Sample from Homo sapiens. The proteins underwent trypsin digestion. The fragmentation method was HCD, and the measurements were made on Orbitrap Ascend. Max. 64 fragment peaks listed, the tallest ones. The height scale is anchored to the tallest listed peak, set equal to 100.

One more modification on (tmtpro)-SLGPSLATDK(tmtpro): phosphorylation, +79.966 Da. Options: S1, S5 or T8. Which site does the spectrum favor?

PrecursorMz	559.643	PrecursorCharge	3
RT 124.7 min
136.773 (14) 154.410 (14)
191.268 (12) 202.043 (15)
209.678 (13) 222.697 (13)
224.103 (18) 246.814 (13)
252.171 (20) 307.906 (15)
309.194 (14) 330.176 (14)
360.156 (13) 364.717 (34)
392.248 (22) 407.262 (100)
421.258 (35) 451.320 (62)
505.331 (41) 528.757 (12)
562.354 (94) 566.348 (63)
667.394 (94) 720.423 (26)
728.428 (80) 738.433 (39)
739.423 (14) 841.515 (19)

With the modification at S5, the peptide reads (tmtpro)-SLGPS(ph)LATDK(tmtpro). Ion(s) y3 at 667.394 and y4 at 738.433: match for S5, no match for T8. Supporting ion data: b1 at 392.248, b2 at 505.331 and b3 at 562.354. Fit: S5, not S1.

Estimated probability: 0.99
Fragment ions: b1 = 392.248, y1 = 451.320, b2 = 505.331, b3 = 562.354, y2 = 566.348, y3 = 667.394, y4-H2O = 720.423, b5-H3PO4 = 728.428, y4 = 738.433, b6-H3PO4 = 841.515